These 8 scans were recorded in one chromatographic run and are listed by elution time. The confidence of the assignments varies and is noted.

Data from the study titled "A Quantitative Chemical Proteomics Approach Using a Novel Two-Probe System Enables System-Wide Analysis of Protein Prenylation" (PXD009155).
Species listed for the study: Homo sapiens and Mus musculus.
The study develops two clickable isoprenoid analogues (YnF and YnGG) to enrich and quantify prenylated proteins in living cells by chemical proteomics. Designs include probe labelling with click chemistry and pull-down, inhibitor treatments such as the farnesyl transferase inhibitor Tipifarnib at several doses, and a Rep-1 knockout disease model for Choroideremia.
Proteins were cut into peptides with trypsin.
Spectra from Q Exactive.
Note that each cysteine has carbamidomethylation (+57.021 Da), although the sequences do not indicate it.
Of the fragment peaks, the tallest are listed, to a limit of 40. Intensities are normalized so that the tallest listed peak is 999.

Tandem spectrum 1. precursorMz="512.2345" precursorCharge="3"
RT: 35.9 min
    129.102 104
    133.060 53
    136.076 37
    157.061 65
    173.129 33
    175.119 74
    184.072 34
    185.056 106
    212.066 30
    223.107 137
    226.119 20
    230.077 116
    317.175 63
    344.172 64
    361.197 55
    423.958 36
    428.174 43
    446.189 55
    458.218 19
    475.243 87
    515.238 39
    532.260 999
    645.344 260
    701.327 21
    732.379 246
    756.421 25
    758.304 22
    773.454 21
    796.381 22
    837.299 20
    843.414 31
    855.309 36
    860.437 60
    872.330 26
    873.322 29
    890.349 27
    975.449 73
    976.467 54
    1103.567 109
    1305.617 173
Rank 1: NN[+0.9840]SDKDQSLGNWR
Est. probability: 0.70
Other candidates: N[+0.9840]NSDKDQSLGNWR (0.30)
The doubt is over which residue is modified.
Measured neutral mass: 1533.682 Da
Fragment ions, taking the likeliest candidate: y1 = 175.119 | y2 = 361.197 | y3 = 475.243 | y4 = 532.260 | y5 = 645.344 | y6 = 732.379 | y7 = 860.437 | y9 = 1103.567 | y11 = 1305.617 | b2 = 230.077 | b8 = 890.349 | y2-NH3 = 344.172 | y3-NH3 = 458.218 | y4-NH3 = 515.238 | y7-NH3 = 843.414 | b2-H2O = 212.066 | b8-H2O = 872.330 | b8-NH3 = 873.322 | int. N[+0.9840]SDK = 446.189

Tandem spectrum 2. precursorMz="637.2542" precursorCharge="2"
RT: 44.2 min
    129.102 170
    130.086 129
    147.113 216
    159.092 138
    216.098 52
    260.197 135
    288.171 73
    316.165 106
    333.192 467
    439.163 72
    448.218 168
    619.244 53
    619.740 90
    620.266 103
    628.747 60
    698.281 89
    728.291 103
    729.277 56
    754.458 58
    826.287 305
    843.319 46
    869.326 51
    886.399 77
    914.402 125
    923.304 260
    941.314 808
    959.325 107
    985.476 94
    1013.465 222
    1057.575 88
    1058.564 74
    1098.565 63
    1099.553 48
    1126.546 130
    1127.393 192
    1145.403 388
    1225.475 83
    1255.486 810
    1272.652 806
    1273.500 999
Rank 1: SSVNDIGDDWK with a calcium ion in place of two protons (+37.947 Da); the site is not settled
Est. probability: 0.40
Measured neutral mass: 1272.494 Da
Fragment ions: y1 = 147.113 | y2 = 333.192 | y3 = 448.218 | y5 = 620.266 | b8 = 826.287 | b9 = 941.314 | b10 = 1127.393 | y1-H2O = 129.102 | y1-NH3 = 130.086 | y2-NH3 = 316.165 | b9-H2O = 923.304 | precursor = 1273.500 | imm. W = 159.092

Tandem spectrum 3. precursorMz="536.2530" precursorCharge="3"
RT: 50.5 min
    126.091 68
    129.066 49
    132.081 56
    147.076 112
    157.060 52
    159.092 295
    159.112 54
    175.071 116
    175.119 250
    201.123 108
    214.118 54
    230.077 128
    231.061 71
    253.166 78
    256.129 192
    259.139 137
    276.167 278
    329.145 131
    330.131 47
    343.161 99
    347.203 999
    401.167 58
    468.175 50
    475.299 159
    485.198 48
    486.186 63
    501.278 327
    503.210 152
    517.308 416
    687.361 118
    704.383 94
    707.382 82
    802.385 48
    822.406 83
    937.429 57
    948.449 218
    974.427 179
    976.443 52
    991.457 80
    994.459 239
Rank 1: SSVNDIGDDWK[+43.0058]ATR
Est. probability: 0.90
Theoretical neutral mass: 1605.7383 Da | Mass error: -0.7 ppm | Measured neutral mass: 1605.737 Da
Fragment ions: y1 = 175.119 | y2 = 276.167 | y3 = 347.203 | y5 = 704.383 | y8 = 991.457 | b2 = 175.071 | b5 = 503.210 | y2-NH3 = 259.139 | y4-NH3 = 501.278 | y5-NH3 = 687.361 | y6-NH3 = 802.385 | y8-NH3 = 974.427 | b2-H2O = 157.060 | b3-H2O = 256.129 | b5-H2O = 485.198 | b5-NH3 = 486.186 | a2 = 147.076 | int. VN = 214.118 | int. ND = 230.077 | int. DD = 231.061 | int. VND = 329.145 | int. NDI = 343.161 | int. DIGD = 401.167 | imm. W = 159.092

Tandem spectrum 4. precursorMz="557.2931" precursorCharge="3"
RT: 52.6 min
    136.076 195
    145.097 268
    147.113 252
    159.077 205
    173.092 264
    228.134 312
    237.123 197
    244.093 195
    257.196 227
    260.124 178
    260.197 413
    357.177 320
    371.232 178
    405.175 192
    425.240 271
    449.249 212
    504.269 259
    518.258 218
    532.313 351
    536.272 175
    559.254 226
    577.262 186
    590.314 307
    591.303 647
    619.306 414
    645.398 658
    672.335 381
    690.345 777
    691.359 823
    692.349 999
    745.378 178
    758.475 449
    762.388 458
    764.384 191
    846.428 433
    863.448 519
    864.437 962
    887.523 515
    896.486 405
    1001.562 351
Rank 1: TGTYITAVTATSNEIK
Est. probability: 0.99
Theoretical neutral mass: 1668.8570 Da | Mass error: +0.3 ppm | Measured neutral mass: 1668.857 Da
Fragment ions: y1 = 147.113 | y2 = 260.197 | y5 = 590.314 | y6 = 691.359 | y8 = 863.448 | b2 = 159.077 | b3 = 260.124 | b5 = 536.272 | y3-H2O = 371.232 | y7-NH3 = 745.378 | y8-NH3 = 846.428 | b4-H2O = 405.175 | b5-H2O = 518.258 | b6-H2O = 619.306 | b7-H2O = 690.345 | int. TA-CO = 145.097 | int. TA = 173.092 | int. NE = 244.093 | int. NEI = 357.177 | imm. Y = 136.076

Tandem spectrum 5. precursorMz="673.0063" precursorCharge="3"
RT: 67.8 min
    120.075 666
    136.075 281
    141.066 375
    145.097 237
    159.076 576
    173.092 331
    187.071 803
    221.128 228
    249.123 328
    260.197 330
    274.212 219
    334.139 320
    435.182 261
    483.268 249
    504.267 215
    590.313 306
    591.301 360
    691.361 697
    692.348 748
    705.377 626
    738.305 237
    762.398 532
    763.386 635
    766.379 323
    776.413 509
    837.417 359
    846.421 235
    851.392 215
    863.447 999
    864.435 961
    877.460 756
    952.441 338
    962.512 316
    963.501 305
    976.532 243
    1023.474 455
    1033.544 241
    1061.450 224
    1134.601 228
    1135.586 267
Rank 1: unidentified
Measured neutral mass: 2015.997 Da

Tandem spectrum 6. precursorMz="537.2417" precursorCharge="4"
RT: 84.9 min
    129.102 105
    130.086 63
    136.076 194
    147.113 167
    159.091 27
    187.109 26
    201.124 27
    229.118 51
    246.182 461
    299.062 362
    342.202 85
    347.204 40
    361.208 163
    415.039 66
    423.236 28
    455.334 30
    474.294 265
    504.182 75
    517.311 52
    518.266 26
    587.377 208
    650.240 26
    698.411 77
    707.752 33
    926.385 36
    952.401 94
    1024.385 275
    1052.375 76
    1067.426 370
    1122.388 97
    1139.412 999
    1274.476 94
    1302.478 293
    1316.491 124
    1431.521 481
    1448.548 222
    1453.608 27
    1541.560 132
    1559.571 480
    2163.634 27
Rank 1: DQMQQQLNDYEQLLDVK + a calcium ion in place of two protons (+37.947 Da) (site open)
Est. probability: 0.90
Measured neutral mass: 2144.938 Da
Fragment ions: y1 = 147.113 | y2 = 246.182 | y3 = 361.208 | y4 = 474.294 | y5 = 587.377 | b8 = 1024.385 | b9 = 1139.412 | b10 = 1302.478 | b11 = 1431.521 | b12 = 1559.571 | y1-H2O = 129.102 | y1-NH3 = 130.086 | y6-NH3 = 698.411 | b9-NH3 = 1122.388 | b12-H2O = 1541.560 | a10 = 1274.476 | int. LD-CO = 201.124 | int. LD = 229.118 | int. LLD = 342.202 | imm. Y = 136.076

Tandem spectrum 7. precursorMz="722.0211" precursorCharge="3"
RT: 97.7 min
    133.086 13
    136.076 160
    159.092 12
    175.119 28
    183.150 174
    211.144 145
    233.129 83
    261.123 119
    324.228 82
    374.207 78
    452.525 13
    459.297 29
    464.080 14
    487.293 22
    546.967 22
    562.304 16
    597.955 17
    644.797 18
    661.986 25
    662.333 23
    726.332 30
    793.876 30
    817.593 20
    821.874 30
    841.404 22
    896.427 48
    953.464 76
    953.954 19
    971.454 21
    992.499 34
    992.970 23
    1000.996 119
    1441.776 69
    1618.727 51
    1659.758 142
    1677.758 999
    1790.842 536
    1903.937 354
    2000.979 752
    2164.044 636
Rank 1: YPILPEY[+79.9663]LQCVKELYR
Est. probability: 0.40
Other candidates: YPILPEYLQCVKELY[+79.9663]R (0.35)
The doubt is over which residue is modified.
Measured neutral mass: 2163.041 Da
Fragment ions, taking the likeliest candidate: y1 = 175.119 | y10++ = 726.332 | y12 = 1677.758 | y13 = 1790.842 | y14 = 1903.937 | y15 = 2000.979 | y15++ = 1000.996 | b2 = 261.123 | b3 = 374.207 | b4 = 487.293 | y4-H2O = 562.304 | y12-H2O = 1659.758 | y15-NH3++ = 992.499 | a2 = 233.129 | a4 = 459.297 | precursor = 2164.044 | int. PI-CO = 183.150 | int. PI = 211.144 | int. PIL = 324.228 | imm. Y = 136.076

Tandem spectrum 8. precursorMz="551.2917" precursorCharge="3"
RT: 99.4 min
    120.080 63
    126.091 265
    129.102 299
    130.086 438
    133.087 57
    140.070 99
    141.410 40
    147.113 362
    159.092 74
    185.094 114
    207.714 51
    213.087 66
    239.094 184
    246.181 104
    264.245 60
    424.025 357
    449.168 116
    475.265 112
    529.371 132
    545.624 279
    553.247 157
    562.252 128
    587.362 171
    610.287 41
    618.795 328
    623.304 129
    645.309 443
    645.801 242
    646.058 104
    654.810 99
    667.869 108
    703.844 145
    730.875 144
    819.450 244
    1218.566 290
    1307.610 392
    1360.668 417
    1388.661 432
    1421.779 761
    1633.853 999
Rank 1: ETSGNLEQLLLAVVK + a calcium ion in place of two protons (+37.947 Da) (site open)
Est. probability: 0.40
Measured neutral mass: 1650.853 Da
Fragment ions: y1 = 147.113 | y2 = 246.181 | y5 = 529.371 | y12++ = 667.869 | y13 = 1421.779 | b12 = 1307.610 | y1-H2O = 129.102 | y1-NH3 = 130.086 | b2-H2O = 213.087 | b11-H2O = 1218.566 | b13-H2O = 1388.661